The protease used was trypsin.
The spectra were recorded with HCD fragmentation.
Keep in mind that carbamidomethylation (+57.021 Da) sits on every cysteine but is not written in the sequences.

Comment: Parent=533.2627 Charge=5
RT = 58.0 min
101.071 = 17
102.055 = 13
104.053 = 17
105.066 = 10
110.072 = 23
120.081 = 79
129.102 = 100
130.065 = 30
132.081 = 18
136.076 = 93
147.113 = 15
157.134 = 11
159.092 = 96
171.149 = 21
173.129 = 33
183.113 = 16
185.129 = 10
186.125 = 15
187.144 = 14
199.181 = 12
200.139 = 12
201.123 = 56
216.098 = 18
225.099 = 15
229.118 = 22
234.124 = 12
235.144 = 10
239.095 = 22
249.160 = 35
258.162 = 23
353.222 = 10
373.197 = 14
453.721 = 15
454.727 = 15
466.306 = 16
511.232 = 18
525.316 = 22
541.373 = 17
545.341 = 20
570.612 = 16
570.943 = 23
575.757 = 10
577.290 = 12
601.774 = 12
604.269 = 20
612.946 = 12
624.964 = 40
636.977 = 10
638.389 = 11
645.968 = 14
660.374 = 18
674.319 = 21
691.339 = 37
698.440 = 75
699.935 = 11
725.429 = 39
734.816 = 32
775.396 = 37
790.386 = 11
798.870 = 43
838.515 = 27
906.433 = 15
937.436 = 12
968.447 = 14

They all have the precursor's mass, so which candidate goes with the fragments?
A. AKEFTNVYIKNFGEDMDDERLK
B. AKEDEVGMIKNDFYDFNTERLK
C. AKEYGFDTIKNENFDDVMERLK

Best fit: A

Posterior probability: 99%
Matched peaks:
147.113,y1 +K
545.341,y4 +ERL
660.374,y5 +D
775.396,y6 +D
906.433,y7 +M
453.721,y7^2
511.232,y8^2 +D
575.757,y9^2 +E
604.269,y10^2 +G
734.816,y12^2 +NF
798.870,y13^2 +K
570.612,y14^3 +I
624.964,y15^3 +Y
200.139,b2 +AK
577.290,b5 +EFT
691.339,b6 +N
129.102,y1-H2O
183.113,b2-NH3
674.319,b6-NH3
102.055,imm(E)
104.053,imm(M)
120.081,imm(F)
136.076,imm(Y)
570.943,y14^3+i